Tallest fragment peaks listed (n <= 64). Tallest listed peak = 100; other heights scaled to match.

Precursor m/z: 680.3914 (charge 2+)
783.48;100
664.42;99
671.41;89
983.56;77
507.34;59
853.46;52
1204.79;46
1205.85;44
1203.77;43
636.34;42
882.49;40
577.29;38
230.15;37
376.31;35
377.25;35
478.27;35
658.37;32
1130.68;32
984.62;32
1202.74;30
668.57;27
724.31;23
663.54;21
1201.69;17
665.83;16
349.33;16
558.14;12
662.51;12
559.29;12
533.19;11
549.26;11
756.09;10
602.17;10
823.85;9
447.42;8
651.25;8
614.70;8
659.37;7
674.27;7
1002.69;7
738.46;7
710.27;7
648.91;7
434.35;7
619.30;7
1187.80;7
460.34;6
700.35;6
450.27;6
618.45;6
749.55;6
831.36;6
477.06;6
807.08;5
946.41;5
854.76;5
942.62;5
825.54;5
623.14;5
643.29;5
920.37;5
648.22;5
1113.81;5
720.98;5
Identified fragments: a1 349.33, y1 376.31, a2 450.27, b2-H2O 460.34, b2 478.27, y2 507.34, a3 549.26, b3 577.29, y3-H2O 618.45, y3-NH3 619.30, y3 636.34, precursor-H2O++ 671.41, b4 724.31, y4 783.48, a5 825.54, b5 853.46, y5 882.49, y6 983.56, y6 iso1 984.62
Best match: (tmt)-FTVFEMK(tmt) (confident)
PTMs: a TMT 6/10/11-plex tag on the N-terminus and a TMT 6/10/11-plex tag on K7
Formula: C59[13C]8H104N10[15N]2O15S
Error: +0.6 ppm
Share of listed intensity explained: 49%
Bond coverage: 6 of 6
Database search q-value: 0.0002
From protein: SAM-dependent methyltransferase (PAPYR_5588, A0ABQ8UMB4)
Measured neutral mass: 1358.768 Da
Order taken from the database: none

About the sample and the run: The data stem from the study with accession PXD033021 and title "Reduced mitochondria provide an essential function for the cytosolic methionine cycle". The sample was taken from Paratrimastix pyriformis. Experimental condition: material: cells; tmt channels: differential centrifugation subcellular fractions (LOPIT). Protease: trypsin. These are CID spectra acquired on Orbitrap Fusion. Fragments were measured at unit resolution, so match them within 0.5 m/z.